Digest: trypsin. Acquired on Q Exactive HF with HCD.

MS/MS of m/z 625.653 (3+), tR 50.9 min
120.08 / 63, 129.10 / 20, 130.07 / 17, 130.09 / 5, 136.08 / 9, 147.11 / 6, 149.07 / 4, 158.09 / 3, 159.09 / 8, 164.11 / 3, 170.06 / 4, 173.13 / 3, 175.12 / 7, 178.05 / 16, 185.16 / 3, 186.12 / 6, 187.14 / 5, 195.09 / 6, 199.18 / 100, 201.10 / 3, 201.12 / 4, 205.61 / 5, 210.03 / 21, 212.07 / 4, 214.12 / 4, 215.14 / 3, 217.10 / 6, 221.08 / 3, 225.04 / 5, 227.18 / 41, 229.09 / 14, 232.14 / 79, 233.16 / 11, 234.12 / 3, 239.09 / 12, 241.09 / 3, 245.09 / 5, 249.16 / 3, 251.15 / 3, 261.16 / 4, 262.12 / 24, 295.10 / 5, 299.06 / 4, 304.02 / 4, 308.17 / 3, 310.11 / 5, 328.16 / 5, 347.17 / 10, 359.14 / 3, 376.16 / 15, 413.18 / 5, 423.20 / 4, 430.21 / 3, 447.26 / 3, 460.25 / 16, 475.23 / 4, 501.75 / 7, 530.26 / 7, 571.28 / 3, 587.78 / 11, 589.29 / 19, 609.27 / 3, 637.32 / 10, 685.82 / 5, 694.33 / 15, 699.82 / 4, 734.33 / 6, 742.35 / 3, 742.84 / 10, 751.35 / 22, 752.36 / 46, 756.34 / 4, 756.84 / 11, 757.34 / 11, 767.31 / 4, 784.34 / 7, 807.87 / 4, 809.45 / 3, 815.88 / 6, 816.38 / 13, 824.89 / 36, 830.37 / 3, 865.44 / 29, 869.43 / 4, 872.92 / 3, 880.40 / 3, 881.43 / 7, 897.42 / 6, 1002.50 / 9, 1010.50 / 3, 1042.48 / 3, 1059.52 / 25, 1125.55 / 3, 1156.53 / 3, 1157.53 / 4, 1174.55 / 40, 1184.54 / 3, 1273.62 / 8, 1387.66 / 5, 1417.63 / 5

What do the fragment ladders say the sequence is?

The uncharged mass of the precursor at m/z 625.653 (3+) is 1873.937 Da.

Series: y; read from: C-terminus; start: water plus a proton (19.018):
y1 175.12: +156.10 = R
y2 232.14: +57.02 = G
y3 347.17: +115.03 = D
y4 460.25: +113.08 = L/I
y5 589.29: +129.04 = E
y6 752.36: +163.07 = Y
y7 865.44: +113.08 = L/I
y8 1002.50: +137.06 = H
y9 1059.52: +57.02 = G
y10 1174.55: +115.03 = D
y11 1273.62: +99.07 = V
y12 1387.66: +114.04 = N
Delta (MH+ - last y): 487.28 = residues not identified by this step

b ladder (N-terminus first), start = proton (1.007):
b2 227.18: +226.17 = maybe L/I + L/I
b ion 1010.50: +783.32 = residues not identified by this step

b 227.18 plus y 1387.66 differs from the neutral mass plus two protons by 261.11 = a gap that fits F + N (order open)

Result: [226.17][261.11]NVDGHLYELDGR, incomplete where a mass is shown. Leu and Ile weigh the same, so both are written L.

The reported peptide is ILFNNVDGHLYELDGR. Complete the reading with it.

226.17 Da is IL, whose residues add up to 226.168.
261.11 Da is FN, whose residues add up to 261.111.
Peptide mass: 1873.932 Da (calculated).

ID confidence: confident
Fragment annotation: 175.12 (y1) | 232.14 (y2) | 347.17 (y3) | 460.25 (y4) | 589.29 (y5) | 752.36 (y6) | 865.44 (y7) | 1002.50 (y8) | 501.75 (y8++) | 1059.52 (y9) | 530.26 (y9++) | 1174.55 (y10) | 587.78 (y10++) | 1273.62 (y11) | 637.32 (y11++) | 1387.66 (y12) | 694.33 (y12++) | 751.35 (y13++) | 824.89 (y14++) | 881.43 (y15++) | 227.18 (b2) | 1010.50 (b9) | 158.09 (y1-NH3) | 571.28 (y5-H2O) | 1156.53 (y10-H2O) | 685.82 (y12-NH3++) | 742.35 (y13-H2O++) | 742.84 (y13-NH3++) | 815.88 (y14-H2O++) | 816.38 (y14-NH3++) | 872.92 (y15-NH3++) | 199.18 (a2) | 186.12 (internal-NV-CO) | 195.09 (internal-GH) | 201.10 (internal-NN-CO) | 214.12 (internal-NV) | 229.09 (internal-NN) | 233.16 (internal-LF-CO) | 234.12 (internal-FN-CO) | 251.15 (internal-HL) | 261.16 (internal-LF) | 262.12 (internal-FN) | 308.17 (internal-GHL) | 310.11 (internal-DGH) | 328.16 (internal-NNV) | 376.16 (internal-FNN) | 423.20 (internal-DGHL) | 475.23 (internal-FNNV) | 120.08 (Imm-F) | 136.08 (Imm-Y) | 1157.53 (y10-H2O M+1)